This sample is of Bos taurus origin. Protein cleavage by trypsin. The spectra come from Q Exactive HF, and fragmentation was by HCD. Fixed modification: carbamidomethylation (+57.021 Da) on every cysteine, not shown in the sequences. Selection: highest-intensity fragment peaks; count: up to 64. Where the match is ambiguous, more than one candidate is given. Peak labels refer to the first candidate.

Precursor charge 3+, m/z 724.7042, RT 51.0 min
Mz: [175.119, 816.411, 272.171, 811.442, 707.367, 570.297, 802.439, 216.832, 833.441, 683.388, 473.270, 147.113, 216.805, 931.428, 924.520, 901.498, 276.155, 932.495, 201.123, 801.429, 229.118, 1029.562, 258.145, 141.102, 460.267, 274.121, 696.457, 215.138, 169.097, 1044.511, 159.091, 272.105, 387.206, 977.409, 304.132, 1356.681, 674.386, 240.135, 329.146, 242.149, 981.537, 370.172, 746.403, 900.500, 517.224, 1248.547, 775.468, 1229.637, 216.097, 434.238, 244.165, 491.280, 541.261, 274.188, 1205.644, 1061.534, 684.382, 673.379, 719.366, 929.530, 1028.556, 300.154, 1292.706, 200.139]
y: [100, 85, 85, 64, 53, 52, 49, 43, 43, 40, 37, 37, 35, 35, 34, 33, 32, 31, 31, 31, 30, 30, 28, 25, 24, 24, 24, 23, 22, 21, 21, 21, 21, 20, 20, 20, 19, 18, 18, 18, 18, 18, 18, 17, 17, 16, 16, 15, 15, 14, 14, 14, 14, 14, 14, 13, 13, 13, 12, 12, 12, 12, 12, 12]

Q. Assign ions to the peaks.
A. 147.113 y1 | 276.155 y2 | 719.366 y6 | 816.411 y7 | 931.428 y8 | 1044.511 y9 | 570.297 b5 | 683.388 b6 | 811.442 b7 | 924.520 b8 | 981.537 b9 | 491.280 b9++ | 1356.681 b12 | 258.145 y2-H2O | 300.154 internal DLA | 541.261 internal PAEKD

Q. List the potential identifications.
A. {"NRDLAIQLGM[Oxidation]LDPAEKDEK": 0.99}

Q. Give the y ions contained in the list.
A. y1, y2, y6, y7, y8 and y9.

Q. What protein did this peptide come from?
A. Peroxiredoxin-6 (PRDX6, O77834), residues 107 to 125; the same sequence is also encoded elsewhere (other genes: 1).